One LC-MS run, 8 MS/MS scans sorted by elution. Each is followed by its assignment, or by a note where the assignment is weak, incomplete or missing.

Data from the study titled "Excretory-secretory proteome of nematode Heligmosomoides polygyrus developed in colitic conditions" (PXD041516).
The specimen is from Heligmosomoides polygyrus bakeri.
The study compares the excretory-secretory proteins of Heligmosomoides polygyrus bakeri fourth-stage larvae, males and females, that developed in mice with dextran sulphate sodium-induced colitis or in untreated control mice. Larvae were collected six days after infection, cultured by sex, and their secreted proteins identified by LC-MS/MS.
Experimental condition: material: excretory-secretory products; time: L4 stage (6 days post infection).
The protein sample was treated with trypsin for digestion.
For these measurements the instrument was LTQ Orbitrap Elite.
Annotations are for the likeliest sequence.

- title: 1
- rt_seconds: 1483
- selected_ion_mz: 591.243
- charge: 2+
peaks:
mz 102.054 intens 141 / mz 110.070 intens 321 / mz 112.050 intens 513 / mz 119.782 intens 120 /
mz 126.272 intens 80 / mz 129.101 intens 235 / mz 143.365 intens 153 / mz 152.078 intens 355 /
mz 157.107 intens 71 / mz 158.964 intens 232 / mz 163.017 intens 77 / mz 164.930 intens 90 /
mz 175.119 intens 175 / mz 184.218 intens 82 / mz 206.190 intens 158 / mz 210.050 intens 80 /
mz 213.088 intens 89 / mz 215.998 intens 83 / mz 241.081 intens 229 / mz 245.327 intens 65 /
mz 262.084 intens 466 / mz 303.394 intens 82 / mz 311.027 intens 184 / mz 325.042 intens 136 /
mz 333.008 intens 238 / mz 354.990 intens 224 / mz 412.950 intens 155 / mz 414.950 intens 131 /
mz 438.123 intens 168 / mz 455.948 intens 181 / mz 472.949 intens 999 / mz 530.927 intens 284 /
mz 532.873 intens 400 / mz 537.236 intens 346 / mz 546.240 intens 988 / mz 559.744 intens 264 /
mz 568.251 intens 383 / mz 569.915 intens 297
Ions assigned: none made
Candidates: none found

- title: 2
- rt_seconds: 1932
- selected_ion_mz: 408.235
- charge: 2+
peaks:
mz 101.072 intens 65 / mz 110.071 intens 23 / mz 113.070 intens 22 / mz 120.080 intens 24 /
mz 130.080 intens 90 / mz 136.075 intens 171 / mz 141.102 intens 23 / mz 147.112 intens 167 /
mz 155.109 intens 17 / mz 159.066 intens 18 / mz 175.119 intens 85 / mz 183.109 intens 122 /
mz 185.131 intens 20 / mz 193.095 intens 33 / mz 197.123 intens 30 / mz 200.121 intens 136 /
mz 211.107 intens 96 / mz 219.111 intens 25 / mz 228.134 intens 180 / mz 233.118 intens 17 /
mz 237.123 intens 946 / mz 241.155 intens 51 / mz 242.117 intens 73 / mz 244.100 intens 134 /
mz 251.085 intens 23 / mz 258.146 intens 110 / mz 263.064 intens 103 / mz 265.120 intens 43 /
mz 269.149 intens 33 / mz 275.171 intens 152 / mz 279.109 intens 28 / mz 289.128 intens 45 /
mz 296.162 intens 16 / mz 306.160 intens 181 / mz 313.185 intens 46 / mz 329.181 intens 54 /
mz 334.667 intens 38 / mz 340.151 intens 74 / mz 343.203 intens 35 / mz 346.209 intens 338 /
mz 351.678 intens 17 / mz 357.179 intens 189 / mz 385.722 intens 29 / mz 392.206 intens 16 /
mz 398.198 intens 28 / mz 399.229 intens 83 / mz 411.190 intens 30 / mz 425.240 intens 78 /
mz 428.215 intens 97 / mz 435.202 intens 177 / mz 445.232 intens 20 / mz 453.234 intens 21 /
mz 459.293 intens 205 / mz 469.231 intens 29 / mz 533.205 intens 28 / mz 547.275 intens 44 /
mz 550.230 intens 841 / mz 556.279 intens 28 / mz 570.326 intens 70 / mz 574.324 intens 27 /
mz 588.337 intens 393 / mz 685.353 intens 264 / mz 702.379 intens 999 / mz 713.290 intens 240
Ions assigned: 147.112 y1 +K | 275.171 y2 +Q | 346.209 y3 +A | 459.293 y4 +L | 588.337 y5 +E | 702.379 y6 +N | 228.134 b2 +IN | 357.179 b3 +E | 258.146 y2-NH3 | 570.326 y5-H2O | 685.353 y6-NH3 | 211.107 b2-NH3 | 340.151 b3-NH3 | 453.234 b4-NH3 | 329.181 a3 | 399.229 precursor-H2O^2+ | 313.185 LAQ internal | 428.215 NELA internal | 101.072 Imm-Q
Candidates:
  INELAQK, probability 95%

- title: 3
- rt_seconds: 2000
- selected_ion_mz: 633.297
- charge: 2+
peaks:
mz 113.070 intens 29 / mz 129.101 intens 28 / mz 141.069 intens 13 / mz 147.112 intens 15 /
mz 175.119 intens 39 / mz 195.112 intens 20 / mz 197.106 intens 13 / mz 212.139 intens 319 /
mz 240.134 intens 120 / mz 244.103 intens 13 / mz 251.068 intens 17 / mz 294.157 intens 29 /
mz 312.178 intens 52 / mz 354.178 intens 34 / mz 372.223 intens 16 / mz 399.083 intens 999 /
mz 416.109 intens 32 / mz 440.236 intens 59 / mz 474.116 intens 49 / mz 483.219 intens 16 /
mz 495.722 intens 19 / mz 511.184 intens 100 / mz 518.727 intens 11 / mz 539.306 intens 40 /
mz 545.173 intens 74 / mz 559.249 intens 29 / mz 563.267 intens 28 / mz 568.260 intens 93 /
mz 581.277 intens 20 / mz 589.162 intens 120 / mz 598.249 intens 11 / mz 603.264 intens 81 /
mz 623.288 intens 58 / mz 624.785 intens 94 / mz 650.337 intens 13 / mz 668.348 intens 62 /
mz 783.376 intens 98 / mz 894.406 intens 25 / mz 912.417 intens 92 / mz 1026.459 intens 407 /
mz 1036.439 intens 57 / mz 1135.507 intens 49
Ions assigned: none made
Candidates: unknown

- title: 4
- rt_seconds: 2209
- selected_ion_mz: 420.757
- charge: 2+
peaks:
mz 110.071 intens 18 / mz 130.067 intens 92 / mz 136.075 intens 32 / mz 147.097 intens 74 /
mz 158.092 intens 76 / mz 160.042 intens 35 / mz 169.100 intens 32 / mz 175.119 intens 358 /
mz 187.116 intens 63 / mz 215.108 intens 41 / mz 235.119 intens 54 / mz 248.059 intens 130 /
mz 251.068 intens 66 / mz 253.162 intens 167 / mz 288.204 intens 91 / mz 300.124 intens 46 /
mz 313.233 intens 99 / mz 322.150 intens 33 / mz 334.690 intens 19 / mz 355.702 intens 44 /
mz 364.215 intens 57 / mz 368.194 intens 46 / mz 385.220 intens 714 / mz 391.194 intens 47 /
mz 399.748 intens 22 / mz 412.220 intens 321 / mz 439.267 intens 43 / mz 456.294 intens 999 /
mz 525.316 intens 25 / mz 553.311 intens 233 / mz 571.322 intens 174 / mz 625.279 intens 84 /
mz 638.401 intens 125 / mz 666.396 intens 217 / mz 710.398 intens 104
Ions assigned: 175.119 y1 +R | 288.204 y2 +L | 456.294 y4 +PA | 385.220 b3 +EVR | 553.311 b5 +PA | 666.396 b6 +L | 158.092 y1-NH3 | 439.267 y4-NH3 | 368.194 b3-NH3 | 525.316 a5 | 638.401 a6
Candidates:
  EVRPALR, probability 55%
  anything else, probability 45%

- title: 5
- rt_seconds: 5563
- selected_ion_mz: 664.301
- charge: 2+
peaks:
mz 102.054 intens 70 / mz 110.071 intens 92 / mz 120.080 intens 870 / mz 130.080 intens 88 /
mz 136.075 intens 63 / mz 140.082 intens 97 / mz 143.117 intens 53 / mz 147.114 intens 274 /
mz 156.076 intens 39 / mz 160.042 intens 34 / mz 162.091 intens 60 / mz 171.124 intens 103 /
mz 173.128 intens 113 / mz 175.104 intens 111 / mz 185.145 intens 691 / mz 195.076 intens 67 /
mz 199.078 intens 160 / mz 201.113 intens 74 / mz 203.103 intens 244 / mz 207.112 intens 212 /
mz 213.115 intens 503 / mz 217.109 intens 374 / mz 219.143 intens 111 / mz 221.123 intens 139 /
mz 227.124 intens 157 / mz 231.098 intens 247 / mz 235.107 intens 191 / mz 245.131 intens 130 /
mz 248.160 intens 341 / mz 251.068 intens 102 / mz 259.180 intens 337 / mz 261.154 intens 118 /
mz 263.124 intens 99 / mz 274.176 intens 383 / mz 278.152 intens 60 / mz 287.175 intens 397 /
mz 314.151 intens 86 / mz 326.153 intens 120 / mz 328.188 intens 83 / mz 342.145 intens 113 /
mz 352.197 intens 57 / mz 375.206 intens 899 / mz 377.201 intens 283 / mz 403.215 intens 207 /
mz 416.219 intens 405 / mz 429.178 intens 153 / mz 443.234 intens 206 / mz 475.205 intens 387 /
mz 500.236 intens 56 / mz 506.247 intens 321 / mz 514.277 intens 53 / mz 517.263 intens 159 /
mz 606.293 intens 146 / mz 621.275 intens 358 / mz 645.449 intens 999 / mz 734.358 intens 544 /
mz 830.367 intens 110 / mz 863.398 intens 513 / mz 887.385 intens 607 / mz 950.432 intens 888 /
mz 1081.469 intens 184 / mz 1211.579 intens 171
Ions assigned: 147.114 y1 +K | 278.152 y2 +M | 375.206 y3 +P | 506.247 y4 +M | 621.275 y5 +D | 734.358 y6 +I | 863.398 y7 +E | 950.432 y8 +S | 231.098 b2 +ET | 102.054 a1 | 203.103 a2 | 120.080 Imm-F
Candidates:
  ETFSEIDMPMK, probability 99%
Protein match: GLOBIN domain-containing protein (HPBE_LOCUS14405, A0A183G022)
Location: 88-98

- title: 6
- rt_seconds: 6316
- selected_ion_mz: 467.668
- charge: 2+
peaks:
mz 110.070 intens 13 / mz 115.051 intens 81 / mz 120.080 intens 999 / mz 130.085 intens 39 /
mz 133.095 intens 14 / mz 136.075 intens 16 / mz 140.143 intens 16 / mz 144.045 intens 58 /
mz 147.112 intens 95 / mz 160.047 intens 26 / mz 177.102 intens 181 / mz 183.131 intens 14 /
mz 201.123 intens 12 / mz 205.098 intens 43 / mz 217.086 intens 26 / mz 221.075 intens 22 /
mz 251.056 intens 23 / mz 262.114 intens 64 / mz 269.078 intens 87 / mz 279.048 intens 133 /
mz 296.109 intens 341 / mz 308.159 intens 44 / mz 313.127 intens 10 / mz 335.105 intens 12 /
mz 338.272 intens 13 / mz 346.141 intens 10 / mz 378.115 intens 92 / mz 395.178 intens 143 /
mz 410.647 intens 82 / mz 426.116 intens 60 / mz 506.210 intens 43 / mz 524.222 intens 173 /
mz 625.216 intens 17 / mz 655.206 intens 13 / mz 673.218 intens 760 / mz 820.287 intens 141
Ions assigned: 147.112 y1 +K | 524.222 y4 +DC[+45.9877]L | 673.218 y5 +C[+45.9877] | 820.287 y6 +F | 410.647 y6^2+ | 130.085 y1-NH3 | 506.210 y4-H2O | 655.206 y5-H2O | 378.115 DC[+45.9877]L internal | 120.080 Imm-F
Candidates:
  NFC[+45.9877]DC[+45.9877]LK, probability 80%
  anything else, probability 20%

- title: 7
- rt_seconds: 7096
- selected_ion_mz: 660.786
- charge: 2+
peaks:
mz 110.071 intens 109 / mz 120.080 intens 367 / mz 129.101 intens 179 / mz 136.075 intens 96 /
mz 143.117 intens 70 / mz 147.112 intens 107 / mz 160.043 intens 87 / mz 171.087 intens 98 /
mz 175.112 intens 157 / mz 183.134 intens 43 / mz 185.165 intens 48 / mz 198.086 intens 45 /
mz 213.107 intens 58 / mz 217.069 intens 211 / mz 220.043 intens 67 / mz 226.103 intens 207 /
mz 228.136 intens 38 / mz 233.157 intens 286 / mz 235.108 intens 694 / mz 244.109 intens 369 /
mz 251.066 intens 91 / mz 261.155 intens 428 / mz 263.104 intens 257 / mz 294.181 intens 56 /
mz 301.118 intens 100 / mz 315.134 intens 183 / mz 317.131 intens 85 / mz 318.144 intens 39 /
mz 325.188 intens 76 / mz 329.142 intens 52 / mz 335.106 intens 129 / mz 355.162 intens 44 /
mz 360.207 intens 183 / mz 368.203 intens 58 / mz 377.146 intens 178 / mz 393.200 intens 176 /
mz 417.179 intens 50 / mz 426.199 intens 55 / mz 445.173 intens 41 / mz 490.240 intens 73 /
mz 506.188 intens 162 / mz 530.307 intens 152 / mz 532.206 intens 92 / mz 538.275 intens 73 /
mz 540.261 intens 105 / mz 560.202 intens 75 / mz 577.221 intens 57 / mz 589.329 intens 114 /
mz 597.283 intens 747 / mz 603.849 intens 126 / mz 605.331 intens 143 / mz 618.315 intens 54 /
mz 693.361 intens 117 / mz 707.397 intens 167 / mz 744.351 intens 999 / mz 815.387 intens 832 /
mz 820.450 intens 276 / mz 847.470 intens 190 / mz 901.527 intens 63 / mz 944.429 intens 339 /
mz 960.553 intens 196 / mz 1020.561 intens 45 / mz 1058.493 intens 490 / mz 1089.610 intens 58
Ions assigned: 540.261 y4 | 597.283 y5 +G | 744.351 y6 +F | 815.387 y7 +A | 944.429 y8 +E | 263.104 b2 +DF | 377.146 b3 +N | 506.188 b4 +E | 577.221 b5 +A | 560.202 b5-NH3 | 235.108 a2 | 120.080 Imm-F
Candidates:
  DFNEAFGFMSR, probability 95%
Protein match: 4a-hydroxytetrahydrobiopterin dehydratase (HPBE_LOCUS15030, A0A183G1G3)
Location: 38-48

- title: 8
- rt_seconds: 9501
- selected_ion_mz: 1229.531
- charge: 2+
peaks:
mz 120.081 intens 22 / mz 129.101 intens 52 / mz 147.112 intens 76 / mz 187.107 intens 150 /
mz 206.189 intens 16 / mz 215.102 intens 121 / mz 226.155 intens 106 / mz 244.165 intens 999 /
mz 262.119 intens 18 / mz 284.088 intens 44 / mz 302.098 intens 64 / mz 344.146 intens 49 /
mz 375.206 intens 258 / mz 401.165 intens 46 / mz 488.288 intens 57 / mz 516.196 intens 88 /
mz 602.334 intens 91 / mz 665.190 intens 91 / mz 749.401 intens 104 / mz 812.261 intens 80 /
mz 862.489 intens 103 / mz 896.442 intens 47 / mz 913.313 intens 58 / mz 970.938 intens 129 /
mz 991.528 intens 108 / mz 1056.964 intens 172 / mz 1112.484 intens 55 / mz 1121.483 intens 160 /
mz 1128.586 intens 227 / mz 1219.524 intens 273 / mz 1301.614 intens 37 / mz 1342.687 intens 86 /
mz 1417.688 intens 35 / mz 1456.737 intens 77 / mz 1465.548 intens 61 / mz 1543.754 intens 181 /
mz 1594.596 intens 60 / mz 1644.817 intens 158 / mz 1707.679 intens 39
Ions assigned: none made
Candidates: unassigned